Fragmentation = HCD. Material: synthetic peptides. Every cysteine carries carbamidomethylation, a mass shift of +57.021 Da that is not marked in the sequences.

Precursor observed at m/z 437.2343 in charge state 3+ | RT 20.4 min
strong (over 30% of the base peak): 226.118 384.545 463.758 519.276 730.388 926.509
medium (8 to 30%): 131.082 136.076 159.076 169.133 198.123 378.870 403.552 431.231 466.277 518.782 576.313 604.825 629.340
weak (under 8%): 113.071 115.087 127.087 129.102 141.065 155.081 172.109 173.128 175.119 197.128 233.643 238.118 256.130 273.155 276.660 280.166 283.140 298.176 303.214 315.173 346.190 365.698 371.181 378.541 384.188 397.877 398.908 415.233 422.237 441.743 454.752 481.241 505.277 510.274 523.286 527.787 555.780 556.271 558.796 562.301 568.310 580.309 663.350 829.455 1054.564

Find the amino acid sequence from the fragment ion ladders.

The precursor ion at m/z 437.2343 carries charge 3+, so its neutral mass is 1308.681 Da.

The y series goes from the C-terminus, and its starting value is water plus a proton (19.018):
y1 175.119: +156.101 = R
y2 303.214: +128.095 = K
y3 466.277: +163.063 = Y
y4 629.340: +163.063 = Y
y5 730.388: +101.048 = T
y6 829.455: +99.067 = V
y7 926.509: +97.054 = P
y8 1054.564: +128.055 = Q
Whole peptide (MH+) minus the last y ion: 255.12 = a gap that this step does not resolve

b series, read from the N-terminus, beginning at a proton (1.007):
b2 159.076: +158.069 = a gap that could be A + S, or G + T
b3 256.130: +97.054 = P
b4 384.188: +128.058 = Q
b5 481.241: +97.053 = P
b6 580.309: +99.068 = V

Combined: (158.069 Da)PQPVTYYKR. These steps give only the mass of each gap.

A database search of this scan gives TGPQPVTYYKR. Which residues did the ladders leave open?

The gap of 158.069 is TG, calculated 158.069.
The peptide's calculated mass is 1308.683 Da.

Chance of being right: 99%
What each peak is:
127.087,int. GP-CO
131.082,a(2)
136.076,Y immonium
141.065,b(2)-H2O
155.081,int. GP
159.076,b(2)
169.133,int. PV-CO
175.119,y(1)
197.128,int. PV
198.123,int. PQ-CO
226.118,int. PQ
233.643,y(3)^2
238.118,b(3)-H2O
256.130,b(3)
280.166,int. PVT-H2O
283.140,int. GPQ
298.176,int. PVT
303.214,y(2)
315.173,y(4)^2
365.698,y(5)^2
384.188,b(4)
384.545,y(9)^3
403.552,y(10)^3
415.233,y(6)^2
422.237,int. PQPV
431.231,prec-H2O^3
454.752,y(7)-H2O^2
463.758,y(7)^2
466.277,y(3)
481.241,b(5)
518.782,y(8)-H2O^2
519.276,y(8)-NH3^2
523.286,int. PQPVT
527.787,y(8)^2
562.301,b(6)-H2O
576.313,y(9)^2
580.309,b(6)
604.825,y(10)^2
629.340,y(4)
663.350,b(7)-H2O
730.388,y(5)
829.455,y(6)
926.509,y(7)
1054.564,y(8)